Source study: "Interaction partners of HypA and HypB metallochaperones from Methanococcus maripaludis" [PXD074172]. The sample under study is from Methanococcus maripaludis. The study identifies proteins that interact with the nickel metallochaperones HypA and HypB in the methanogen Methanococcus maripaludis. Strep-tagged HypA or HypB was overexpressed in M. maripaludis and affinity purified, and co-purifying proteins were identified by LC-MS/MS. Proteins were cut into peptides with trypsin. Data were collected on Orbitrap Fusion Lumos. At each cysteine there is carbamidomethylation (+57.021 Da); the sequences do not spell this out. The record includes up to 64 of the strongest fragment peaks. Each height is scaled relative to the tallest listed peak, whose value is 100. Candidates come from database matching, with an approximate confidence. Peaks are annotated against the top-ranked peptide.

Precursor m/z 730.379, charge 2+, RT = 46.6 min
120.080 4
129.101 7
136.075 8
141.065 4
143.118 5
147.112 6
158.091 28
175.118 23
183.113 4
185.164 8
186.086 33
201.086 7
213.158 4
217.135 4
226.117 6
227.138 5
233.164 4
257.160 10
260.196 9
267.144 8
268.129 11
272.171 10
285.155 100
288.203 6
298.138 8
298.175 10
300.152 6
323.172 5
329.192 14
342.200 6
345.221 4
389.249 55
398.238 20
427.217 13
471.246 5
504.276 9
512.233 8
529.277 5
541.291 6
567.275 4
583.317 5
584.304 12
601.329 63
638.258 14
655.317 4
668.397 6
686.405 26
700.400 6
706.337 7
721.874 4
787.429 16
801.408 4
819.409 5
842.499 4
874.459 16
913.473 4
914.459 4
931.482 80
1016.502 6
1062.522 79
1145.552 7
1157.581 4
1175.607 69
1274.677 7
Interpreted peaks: 158.091 [a2], 175.118 [y1], 185.164 [int(VI-CO)], 186.086 [b2], 213.158 [int(VI)], 257.160 [a3], 267.144 [b3-H2O], 268.129 [b3-NH3], 285.155 [b3], 288.203 [y2], 389.249 [y3], 398.238 [b4], 427.217 [int(PDTL)], 504.276 [y4], 529.277 [b5], 583.317 [y5-H2O], 584.304 [y5-NH3], 601.329 [y5], 655.317 [b7-H2O], 700.400 [y6], 721.874 [precursor-NH3^2+], 787.429 [y7], 874.459 [y8], 913.473 [y9-H2O], 914.459 [y9-NH3], 931.482 [y9], 1062.522 [y10], 1175.607 [y11], 1274.677 [y12]
Best candidate: NAVIMGSSVPDTLR (confidence 0.99)
Chemical formula: C61H106N18O21S
Monoisotopic mass: 1458.7501 Da
Matched intensity: 74%
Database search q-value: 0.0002
Residues whose order the peaks leave open: N1-A2